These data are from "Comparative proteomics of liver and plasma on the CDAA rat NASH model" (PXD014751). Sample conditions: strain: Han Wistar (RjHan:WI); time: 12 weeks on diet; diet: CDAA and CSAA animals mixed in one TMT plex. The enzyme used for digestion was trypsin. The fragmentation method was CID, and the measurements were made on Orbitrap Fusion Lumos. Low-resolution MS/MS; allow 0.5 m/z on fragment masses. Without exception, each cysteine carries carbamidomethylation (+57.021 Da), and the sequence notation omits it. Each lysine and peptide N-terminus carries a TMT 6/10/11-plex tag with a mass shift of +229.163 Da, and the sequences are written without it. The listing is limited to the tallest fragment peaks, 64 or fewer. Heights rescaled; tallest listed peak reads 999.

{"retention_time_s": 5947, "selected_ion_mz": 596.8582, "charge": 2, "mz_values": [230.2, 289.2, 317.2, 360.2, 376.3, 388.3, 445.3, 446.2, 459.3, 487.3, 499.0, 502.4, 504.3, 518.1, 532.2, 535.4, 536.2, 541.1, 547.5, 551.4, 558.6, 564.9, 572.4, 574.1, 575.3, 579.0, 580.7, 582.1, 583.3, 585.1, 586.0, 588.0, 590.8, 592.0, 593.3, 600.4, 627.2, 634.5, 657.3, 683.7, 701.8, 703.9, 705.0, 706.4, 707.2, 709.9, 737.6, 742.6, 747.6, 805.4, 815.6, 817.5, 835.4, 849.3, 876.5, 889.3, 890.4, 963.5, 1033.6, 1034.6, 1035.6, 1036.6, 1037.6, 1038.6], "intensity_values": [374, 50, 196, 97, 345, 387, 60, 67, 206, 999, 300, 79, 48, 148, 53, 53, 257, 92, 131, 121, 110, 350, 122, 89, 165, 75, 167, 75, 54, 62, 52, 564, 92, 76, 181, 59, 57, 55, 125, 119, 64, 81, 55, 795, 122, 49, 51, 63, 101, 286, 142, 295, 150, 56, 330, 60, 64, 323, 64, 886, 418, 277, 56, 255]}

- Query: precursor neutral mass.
  The value is 1191.702 Da, the product of (m/z − 1.00728) and 2.

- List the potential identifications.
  {"SAVIGCK": 0.99}

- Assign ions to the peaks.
  376.3 (y1), 536.2 (y2), 593.3 (y3), 706.4 (y4), 805.4 (y5), 876.5 (y6), 317.2 (b1), 388.3 (b2), 487.3 (b3), 600.4 (b4), 657.3 (b5), 817.5 (b6), 575.3 (y3-H2O), 289.2 (a1), 360.2 (a2), 459.3 (a3), 588.0 (precursor-H2O²⁺), 707.2 (y4 M+1)

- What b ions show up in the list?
  b1, b2, b3, b4, b5 and b6.

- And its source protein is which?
  All-trans-retinol dehydrogenase [NAD(+)] ADH4 (Adh4, Q64563), residues 211 to 217.